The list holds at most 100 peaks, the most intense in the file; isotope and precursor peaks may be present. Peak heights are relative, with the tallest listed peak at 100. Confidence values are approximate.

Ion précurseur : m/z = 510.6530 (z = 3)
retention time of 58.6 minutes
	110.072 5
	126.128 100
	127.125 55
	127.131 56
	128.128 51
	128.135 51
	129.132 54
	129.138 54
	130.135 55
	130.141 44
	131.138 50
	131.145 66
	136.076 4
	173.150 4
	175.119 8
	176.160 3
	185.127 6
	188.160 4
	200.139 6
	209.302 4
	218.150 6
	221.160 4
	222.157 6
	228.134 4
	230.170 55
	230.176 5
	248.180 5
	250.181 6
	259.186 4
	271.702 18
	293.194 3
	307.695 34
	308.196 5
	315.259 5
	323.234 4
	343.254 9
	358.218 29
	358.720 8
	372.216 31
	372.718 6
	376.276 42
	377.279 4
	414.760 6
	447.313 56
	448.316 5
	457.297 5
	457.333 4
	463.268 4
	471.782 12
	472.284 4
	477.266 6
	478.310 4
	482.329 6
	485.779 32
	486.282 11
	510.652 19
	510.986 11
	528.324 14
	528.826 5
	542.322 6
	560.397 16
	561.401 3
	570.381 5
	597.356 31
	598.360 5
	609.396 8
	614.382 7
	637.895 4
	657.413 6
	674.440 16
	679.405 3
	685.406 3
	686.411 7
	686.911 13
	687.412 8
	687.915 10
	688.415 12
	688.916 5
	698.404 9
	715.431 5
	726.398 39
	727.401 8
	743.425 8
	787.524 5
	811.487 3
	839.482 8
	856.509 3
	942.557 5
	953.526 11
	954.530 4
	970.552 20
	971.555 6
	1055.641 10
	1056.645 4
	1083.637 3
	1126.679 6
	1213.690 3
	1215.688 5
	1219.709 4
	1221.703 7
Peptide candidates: {"(+229.16)-LRDEINLAK(+229.16)": 0.99}
Mods: a TMT 6/10/11-plex tag on the N-terminus and a TMT 6/10/11-plex tag on K9
Formula: C62[13C]8H122N16[15N]2O19
Calculated mass: 1528.9343 Da
Precursor mass error: +1.9 ppm
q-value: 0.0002
Protein: Stromal interaction molecule 1 (STIM1, Q13586)
Protein positions: 286-294
Species: Homo sapiens
Observed mass: 1528.937 Da
Order not fixed by the main ion series: none
What each peak is: reporter = 126.128; reporter = 127.125; reporter = 127.131; reporter = 128.128; reporter = 128.135; reporter = 129.132; reporter = 129.138; reporter = 130.135; reporter = 130.141; reporter = 131.138; reporter = 131.145; LA internal = 185.127; IN-CO internal = 200.139; IN internal = 228.134; whole tag = 230.170; b2(2+) = 250.181; b3(2+) = 307.695; b3(2+) 13C = 308.196; a1 = 315.259; b1 = 343.254; b4(2+) = 372.216; b4(2+) 13C = 372.718; y1 = 376.276; y1 13C = 377.279; y2 = 447.313; y2 13C = 448.316; b6-NH3(2+) = 477.266; b2-NH3 = 482.329; b6(2+) = 485.779; b6(2+) 13C = 486.282; precursor(3+) = 510.652; precursor(3+) 13C = 510.986; b7(2+) = 542.322; y3 = 560.397; y3 13C = 561.401; b3-NH3 = 597.356; b3-NH3 13C = 598.360; b3 = 614.382; y4-NH3 = 657.413; y4 = 674.440; a4 = 715.431; b4-NH3 = 726.398; b4-NH3 13C = 727.401; b4 = 743.425; y5 = 787.524; b5-NH3 = 839.482; b5 = 856.509; a6 = 942.557; b6-NH3 = 953.526; b6-NH3 13C = 954.530; b6 = 970.552; b6 13C = 971.555; a7 = 1055.641; a7 13C = 1056.645; b7 = 1083.637

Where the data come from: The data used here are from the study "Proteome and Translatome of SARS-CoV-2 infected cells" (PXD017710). Organism of origin: Homo sapiens. Recorded for this sample: run type: fraction series; material: cells; fraction: 5. For digestion, trypsin was used. Setup: Q Exactive HF, HCD.